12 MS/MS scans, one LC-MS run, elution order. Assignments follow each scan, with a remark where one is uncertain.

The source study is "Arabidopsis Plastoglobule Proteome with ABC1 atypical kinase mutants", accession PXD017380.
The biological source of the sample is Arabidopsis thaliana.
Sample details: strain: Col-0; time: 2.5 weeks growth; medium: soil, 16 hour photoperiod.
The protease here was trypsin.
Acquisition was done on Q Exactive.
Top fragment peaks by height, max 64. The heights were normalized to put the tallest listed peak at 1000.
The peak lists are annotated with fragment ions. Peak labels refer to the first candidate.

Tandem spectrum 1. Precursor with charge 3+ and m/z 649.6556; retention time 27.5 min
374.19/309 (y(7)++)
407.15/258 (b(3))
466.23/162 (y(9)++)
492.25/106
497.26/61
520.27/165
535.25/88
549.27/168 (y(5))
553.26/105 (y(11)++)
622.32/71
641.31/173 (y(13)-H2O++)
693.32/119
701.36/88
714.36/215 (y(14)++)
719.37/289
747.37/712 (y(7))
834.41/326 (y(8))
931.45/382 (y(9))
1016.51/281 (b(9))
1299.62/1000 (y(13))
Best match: YENLKPPSSPSPTAS[+27.9949]STR, probability 15% or YENLKPPSSPSPTASS[+27.9949]TR, probability 15% or YENLKPPSSPSPTASST[+27.9949]R, probability 5%
The fragments leave the site open.
Observed mass: 1945.945 Da

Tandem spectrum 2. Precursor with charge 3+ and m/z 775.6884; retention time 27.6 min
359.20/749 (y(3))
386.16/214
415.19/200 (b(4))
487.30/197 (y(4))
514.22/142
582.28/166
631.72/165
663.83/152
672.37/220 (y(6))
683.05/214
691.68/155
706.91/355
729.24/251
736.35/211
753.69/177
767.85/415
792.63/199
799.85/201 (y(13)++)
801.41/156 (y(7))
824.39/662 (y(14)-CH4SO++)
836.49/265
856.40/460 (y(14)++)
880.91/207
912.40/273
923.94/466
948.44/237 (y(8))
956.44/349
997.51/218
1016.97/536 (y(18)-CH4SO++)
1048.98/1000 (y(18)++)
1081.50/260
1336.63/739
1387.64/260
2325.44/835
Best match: VEDAAQLMDQM[+31.9898]IM[+15.9949]EGQKPDK, probability 25% or VEDAAQLM[+15.9949]DQMIM[+31.9898]EGQKPDK, probability 10%
The fragments leave the site open.
Observed mass: 2324.043 Da

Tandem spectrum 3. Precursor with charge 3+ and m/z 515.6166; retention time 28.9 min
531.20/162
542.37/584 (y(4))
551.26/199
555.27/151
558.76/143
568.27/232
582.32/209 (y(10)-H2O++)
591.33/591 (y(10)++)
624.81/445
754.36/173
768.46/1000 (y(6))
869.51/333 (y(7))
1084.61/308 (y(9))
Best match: SYLPSQTPEPLK[+57.0215]K, probability 35%
Observed mass: 1543.828 Da

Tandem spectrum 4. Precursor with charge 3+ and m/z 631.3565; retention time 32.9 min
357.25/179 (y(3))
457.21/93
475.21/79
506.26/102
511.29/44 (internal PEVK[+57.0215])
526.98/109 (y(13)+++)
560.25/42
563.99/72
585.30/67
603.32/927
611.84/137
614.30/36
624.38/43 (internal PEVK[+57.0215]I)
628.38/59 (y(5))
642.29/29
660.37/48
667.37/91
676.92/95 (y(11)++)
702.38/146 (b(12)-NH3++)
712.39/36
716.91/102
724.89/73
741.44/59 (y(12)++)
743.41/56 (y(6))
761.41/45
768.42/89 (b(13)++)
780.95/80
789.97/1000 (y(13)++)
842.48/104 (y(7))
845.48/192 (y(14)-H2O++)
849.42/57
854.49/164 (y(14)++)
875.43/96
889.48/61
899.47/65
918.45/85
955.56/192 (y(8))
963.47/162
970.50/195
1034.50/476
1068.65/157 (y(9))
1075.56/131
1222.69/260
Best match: SPEPEVK[+57.0215]ILVDRDPIK, probability 70%
Observed mass: 1891.048 Da

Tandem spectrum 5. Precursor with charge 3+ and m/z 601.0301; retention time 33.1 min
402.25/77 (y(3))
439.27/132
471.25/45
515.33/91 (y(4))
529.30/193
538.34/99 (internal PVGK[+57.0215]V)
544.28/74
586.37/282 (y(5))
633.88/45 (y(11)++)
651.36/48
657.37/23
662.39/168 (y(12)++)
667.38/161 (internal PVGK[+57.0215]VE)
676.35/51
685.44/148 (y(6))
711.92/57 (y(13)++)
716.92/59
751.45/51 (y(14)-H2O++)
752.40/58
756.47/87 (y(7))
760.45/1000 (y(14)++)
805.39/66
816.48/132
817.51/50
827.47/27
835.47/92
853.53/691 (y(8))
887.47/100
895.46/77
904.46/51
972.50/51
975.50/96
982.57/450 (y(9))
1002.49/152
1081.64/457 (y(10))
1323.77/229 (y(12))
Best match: APIPVGK[+57.0215]VEPAVAIVQR, probability 90%
Mods: carbamidomethylation on K7
Calculated mass: 1800.0622 Da
Precursor error: +3.5 ppm
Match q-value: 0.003
Observed mass: 1800.068 Da
Order not fixed by the main ion series: A1-I3, V15-R17

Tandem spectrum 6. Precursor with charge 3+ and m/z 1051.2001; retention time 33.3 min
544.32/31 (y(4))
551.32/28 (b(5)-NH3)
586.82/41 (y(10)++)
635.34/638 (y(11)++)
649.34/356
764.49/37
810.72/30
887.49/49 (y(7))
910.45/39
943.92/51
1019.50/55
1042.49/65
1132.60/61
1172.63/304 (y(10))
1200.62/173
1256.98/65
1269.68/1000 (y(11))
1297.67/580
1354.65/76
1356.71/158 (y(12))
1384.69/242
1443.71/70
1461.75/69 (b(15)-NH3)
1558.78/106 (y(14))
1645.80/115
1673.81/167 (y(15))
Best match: QLKPTPVSPDGSTAVDS[+27.9949]SSPPSTTELQIQR, probability 15% or QLKPTPVSPDGSTAVDSS[+27.9949]SPPSTTELQIQR, probability 15%
The fragments leave the site open.
Observed mass: 3150.578 Da

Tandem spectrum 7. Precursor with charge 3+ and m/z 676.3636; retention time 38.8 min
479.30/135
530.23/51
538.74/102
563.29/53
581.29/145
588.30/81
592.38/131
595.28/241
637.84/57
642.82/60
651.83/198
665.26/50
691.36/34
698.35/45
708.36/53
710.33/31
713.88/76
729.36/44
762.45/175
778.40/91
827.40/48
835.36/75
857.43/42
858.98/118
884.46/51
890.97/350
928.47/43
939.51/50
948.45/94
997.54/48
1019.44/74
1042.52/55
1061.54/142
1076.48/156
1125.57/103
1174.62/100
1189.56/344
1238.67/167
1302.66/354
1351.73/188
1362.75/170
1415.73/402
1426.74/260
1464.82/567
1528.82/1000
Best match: not identified
Observed mass: 2026.069 Da

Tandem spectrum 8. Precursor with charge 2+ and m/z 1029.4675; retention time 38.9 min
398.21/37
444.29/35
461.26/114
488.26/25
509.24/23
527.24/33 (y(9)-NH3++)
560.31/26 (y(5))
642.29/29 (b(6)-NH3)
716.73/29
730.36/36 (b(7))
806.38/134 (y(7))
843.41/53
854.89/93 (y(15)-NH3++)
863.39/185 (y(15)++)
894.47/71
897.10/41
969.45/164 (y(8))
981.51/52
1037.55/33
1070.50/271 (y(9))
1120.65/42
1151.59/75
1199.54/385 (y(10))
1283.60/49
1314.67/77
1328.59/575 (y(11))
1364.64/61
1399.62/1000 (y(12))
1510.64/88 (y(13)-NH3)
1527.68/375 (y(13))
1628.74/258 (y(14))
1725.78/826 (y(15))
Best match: AFNPTQAEETYS[+27.9949]MVTANR, probability 85%
Mods: formylation on S12
Calculated mass: 2056.9160 Da
Precursor error: +2.2 ppm
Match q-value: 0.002
Observed mass: 2056.920 Da
Order not fixed by the main ion series: A1-N3, S12-M13, V14-R18

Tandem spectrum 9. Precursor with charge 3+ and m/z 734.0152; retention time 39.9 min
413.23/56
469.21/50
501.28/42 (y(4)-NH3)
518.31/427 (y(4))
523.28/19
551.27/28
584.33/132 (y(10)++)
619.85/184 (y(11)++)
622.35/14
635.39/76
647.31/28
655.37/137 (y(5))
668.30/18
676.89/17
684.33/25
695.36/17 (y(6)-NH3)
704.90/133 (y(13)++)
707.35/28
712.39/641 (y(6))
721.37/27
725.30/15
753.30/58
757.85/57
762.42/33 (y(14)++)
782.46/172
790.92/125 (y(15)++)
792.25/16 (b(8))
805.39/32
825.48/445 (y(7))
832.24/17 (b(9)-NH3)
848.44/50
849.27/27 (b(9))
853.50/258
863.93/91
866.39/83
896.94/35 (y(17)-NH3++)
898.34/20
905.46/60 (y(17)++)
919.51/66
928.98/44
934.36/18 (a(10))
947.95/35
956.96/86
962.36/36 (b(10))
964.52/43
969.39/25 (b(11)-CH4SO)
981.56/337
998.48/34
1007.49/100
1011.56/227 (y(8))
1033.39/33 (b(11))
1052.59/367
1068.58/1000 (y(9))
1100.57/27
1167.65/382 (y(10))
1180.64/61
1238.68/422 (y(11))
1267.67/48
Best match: AGS[+27.9949]M[+15.9949]DNGDGIAVGWLGHPVFR, probability 45% or [+27.9949]-AGSM[+15.9949]DNGDGIAVGWLGHPVFR, probability 40%
The fragments leave the site open.
Observed mass: 2199.024 Da

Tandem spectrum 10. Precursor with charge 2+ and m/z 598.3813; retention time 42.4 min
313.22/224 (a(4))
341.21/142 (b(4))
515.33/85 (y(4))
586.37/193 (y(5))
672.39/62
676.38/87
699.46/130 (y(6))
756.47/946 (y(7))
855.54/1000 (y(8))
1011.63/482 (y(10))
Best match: ALGVVGLALNLR, probability 99%
Mods: none
Calculated mass: 1194.7448 Da
Precursor error: +2.7 ppm
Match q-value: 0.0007
Observed mass: 1194.748 Da
Cleavage: one end was not made by the enzyme
Order not fixed by the main ion series: A1-L2, G3-V4, L9-R12

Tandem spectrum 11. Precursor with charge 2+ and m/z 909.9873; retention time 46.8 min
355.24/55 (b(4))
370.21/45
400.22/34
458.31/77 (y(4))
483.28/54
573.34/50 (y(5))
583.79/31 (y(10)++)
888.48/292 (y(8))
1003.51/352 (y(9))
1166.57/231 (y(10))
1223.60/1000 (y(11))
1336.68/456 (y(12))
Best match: GILAQLGYN[+0.9840]SLDDIIGR, probability 99%
Mods: deamidation on N9
Calculated mass: 1817.9523 Da
Precursor error: +4.2 ppm
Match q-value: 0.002
Observed mass: 1817.960 Da
Order not fixed by the main ion series: G1-A4, S10-D12, I14-R17

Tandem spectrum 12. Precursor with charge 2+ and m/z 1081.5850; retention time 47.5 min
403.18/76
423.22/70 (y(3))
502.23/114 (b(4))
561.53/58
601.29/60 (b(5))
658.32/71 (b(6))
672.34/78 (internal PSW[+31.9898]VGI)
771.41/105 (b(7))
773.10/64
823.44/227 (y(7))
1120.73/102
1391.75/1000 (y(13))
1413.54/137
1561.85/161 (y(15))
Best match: VPSW[+31.9898]VGIPTSVALPFGVFEK, probability 35%
Observed mass: 2161.155 Da